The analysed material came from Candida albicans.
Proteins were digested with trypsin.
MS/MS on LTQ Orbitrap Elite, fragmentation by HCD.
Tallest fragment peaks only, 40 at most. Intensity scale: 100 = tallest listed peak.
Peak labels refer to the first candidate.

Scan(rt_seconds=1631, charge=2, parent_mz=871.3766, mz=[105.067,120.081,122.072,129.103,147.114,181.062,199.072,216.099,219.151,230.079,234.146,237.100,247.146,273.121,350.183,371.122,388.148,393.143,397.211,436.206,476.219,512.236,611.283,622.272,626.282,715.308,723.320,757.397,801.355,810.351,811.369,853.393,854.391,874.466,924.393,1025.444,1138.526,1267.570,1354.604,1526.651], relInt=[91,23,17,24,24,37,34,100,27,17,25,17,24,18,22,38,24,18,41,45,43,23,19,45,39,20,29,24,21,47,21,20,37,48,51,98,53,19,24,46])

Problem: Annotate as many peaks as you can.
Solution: {"129.103": "y1-H2O", "147.114": "y1", "199.072": "b2-NH3", "216.099": "b2", "273.121": "b3", "371.122": "b4-NH3", "388.148": "b4", "436.206": "y4", "622.272": "y6", "723.320": "y7", "810.351": "y8", "924.393": "y9", "1025.444": "y10", "1138.526": "y11", "1267.570": "y12", "1354.604": "y13", "1526.651": "y15"}

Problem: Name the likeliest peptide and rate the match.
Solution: SQGDSELTNSTGESSDK, secure

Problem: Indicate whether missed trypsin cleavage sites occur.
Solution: Count: 0.

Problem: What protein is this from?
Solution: Mitochondrial 54S ribosomal protein YmL40 (MRPL40, Q5A6S0), residues 319 to 335.

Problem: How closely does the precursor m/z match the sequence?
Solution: The error is +5.8 ppm relative to the theoretical m/z of 871.3716.